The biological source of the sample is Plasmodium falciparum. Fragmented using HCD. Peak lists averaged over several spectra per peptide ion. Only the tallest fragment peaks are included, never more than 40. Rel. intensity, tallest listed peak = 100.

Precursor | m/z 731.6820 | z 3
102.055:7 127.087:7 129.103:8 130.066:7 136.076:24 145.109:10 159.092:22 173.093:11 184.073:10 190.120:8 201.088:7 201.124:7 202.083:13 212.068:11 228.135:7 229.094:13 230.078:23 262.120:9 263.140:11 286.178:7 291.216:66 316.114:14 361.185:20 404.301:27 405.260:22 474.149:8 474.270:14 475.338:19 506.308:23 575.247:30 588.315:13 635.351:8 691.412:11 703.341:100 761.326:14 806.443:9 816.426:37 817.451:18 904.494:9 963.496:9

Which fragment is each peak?
291.216  y1 +K[+144.1021]
405.260  y2 +N
506.308  y3 +T
635.351  y4 +E
361.185  b2 +[+144.1021]-TD
474.270  b3 +I
588.315  b4 +N
703.341  b5 +D
816.426  b6 +I
963.496  b7 +F
817.451  y6-H3PO4
904.494  y7-H3PO4
184.073  internal NS-H2O
201.124  internal SL
202.083  internal NS
228.135  internal IN
229.094  internal NN
230.078  internal ND
262.120  internal FN
102.055  immonium E
145.109  intact tag

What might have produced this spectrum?
[+144.1021]-TDINDIFNNSLS[+79.9663]ETNK[+144.1021] - 85% / [+144.1021]-TDINDIFNNS[+79.9663]LSETNK[+144.1021] - 10%
The fragments leave the site open.

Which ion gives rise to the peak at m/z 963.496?
Peak at m/z 963.496, assigned b7: the first 7 residues (TDINDIF), charge 1+.

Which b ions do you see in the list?
b2, b3, b4, b5, b6 and b7.